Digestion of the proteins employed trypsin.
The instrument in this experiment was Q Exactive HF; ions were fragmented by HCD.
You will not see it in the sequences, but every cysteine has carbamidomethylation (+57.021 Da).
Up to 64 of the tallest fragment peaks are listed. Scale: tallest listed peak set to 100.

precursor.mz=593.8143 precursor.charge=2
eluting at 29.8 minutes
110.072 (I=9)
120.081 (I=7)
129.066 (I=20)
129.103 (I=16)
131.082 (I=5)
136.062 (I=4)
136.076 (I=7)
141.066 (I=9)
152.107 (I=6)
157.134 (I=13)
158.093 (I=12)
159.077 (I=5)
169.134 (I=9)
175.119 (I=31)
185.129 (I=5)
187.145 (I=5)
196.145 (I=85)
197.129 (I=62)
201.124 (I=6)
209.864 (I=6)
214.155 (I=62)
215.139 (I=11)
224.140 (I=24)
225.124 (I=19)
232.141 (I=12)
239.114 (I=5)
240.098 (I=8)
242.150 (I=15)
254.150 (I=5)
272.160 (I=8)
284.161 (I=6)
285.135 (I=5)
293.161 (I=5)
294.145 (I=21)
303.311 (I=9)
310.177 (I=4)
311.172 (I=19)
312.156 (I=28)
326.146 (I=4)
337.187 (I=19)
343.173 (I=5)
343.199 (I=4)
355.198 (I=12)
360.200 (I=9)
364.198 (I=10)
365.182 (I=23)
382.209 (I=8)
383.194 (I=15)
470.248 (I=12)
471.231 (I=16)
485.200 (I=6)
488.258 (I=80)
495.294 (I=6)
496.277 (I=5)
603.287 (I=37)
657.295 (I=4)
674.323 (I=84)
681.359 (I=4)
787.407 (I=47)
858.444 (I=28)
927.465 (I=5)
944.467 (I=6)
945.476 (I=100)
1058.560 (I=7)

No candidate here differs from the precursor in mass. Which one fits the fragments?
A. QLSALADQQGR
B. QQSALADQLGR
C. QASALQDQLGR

A, peptide QLSALADQQGR.

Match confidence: secure, 99%
Fragment annotation:
m/z 175.12: y1 +R
m/z 232.14: y2 +G
m/z 360.20: y3 +Q
m/z 488.26: y4 +Q
m/z 603.29: y5 +D
m/z 674.32: y6 +A
m/z 787.41: y7 +L
m/z 858.44: y8 +A
m/z 945.48: y9 +S
m/z 1058.56: y10 +L
m/z 242.15: b2 +QL
m/z 158.09: y1-NH3
m/z 343.17: y3-NH3
m/z 470.25: y4-H2O
m/z 471.23: y4-NH3
m/z 657.30: y6-NH3
m/z 927.47: y9-H2O
m/z 224.14: b2-H2O
m/z 225.12: b2-NH3
m/z 311.17: b3-H2O
m/z 312.16: b3-NH3
m/z 382.21: b4-H2O
m/z 383.19: b4-NH3
m/z 495.29: b5-H2O
m/z 496.28: b5-NH3
m/z 681.36: b7-H2O
m/z 214.16: a2
m/z 131.08: SA-CO internal
m/z 141.07: SA-H2O internal
m/z 157.13: AL-CO internal
m/z 159.08: SA internal
m/z 185.13: AL internal
m/z 201.12: LS internal
m/z 254.15: LSA-H2O internal
m/z 272.16: LSA internal
m/z 343.20: SALA internal